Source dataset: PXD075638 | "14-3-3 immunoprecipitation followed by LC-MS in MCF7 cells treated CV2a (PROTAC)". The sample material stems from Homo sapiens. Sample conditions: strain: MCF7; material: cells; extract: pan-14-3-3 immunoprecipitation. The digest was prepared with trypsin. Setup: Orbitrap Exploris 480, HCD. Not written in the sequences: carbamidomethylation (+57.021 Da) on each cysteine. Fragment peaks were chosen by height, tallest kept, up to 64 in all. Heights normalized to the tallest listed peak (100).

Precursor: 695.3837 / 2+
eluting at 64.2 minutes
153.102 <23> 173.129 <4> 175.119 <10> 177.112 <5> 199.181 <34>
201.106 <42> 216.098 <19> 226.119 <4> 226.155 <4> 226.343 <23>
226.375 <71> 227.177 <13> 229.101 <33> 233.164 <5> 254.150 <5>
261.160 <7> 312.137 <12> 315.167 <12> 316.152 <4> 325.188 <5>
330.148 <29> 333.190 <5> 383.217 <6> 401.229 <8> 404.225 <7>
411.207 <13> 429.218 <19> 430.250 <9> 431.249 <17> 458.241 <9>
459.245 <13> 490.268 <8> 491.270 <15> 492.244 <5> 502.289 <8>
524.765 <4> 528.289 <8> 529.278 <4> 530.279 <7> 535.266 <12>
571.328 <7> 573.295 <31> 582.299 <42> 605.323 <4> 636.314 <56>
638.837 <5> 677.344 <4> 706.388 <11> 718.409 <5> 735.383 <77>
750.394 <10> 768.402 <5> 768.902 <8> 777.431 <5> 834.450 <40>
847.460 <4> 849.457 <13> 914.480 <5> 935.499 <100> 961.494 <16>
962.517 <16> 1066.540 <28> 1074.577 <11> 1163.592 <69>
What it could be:
* LLPMTVVTMASAR (confident)
Molecular formula: C60H108N16O17S2
Theoretical neutral mass: 1388.7520 Da
Error: +0.6 ppm
Bond coverage: 11 of 12
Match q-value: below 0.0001
Source protein: Target of rapamycin complex 2 subunit MAPKAP1 (MAPKAP1, Q9BPZ7)
Protein positions: 190-202
Organism: Homo sapiens
Observed mass: 1388.753 Da
Order not shown by the fragments: S11-A12
What each peak is:
  175.119 y1
  199.181 a2
  201.106 internal PM-CO
  227.177 b2
  229.101 internal PM
  312.137 internal PMT-H2O
  330.148 internal PMT
  333.190 y3
  404.225 y4
  429.218 internal PMTV
  459.245 y9-H2O²⁺
  524.765 y10-H2O²⁺
  528.289 internal PMTVV
  535.266 y5
  573.295 y11-H2O²⁺
  582.299 y11²⁺
  636.314 y6
  638.837 y12²⁺
  735.383 y7
  834.450 y8
  935.499 y9
  1066.540 y10
  1163.592 y11